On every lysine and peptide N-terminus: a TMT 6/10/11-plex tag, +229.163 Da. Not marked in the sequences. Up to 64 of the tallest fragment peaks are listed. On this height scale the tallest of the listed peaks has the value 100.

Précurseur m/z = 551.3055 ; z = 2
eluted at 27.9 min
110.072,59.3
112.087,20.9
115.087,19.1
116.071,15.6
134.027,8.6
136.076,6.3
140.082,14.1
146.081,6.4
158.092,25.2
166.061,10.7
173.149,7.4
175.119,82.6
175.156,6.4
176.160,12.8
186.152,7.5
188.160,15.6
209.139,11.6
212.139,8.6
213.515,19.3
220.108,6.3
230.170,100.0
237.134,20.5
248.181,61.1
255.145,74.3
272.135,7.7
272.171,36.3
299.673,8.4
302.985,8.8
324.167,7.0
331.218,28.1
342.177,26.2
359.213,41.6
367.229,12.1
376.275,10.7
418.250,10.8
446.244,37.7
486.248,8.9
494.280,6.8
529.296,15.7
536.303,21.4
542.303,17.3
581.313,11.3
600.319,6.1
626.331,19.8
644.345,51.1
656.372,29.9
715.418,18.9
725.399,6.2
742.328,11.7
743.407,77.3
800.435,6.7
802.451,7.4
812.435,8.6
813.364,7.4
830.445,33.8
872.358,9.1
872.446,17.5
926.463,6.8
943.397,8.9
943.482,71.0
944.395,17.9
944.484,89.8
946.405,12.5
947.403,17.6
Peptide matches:
#1 ESPTVSPR	99%
Modified residues: only the fixed ones
Mass error: -5.8 ppm
Bonds covered: 6 of 7
Protein: Alpha-protein kinase 3 (ZNF592, A0A3Q2H1S7)
Location: 1288-1295
Organism: Equus caballus
Annotation:
m/z 230.170: cleaved tag
m/z 175.119: y1
m/z 743.407: b5
m/z 255.145: y2-NH3
m/z 644.345: b4
m/z 359.213: b1
m/z 446.244: b2
m/z 272.171: y2
m/z 830.445: b6
m/z 656.372: y6
m/z 331.218: a1
m/z 342.177: y3-NH3
m/z 158.092: y1-NH3
m/z 112.087: imm. R-NH3
m/z 626.331: b4-H2O
m/z 715.418: a5
m/z 542.303: prec-H2O^2
m/z 418.250: a2
m/z 812.435: b6-H2O
m/z 802.451: a6
m/z 725.399: b5-H2O

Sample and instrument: Derived from Equus caballus. Experimental condition: strain: Warmblood; material: gluteus medius muscle; mixed groups: myofibrillar myopathy and control horses in one TMT10 set; extract: RIPA buffer protein extract, tryptic peptides. Protein cleavage by trypsin. Instrument: Q Exactive HF.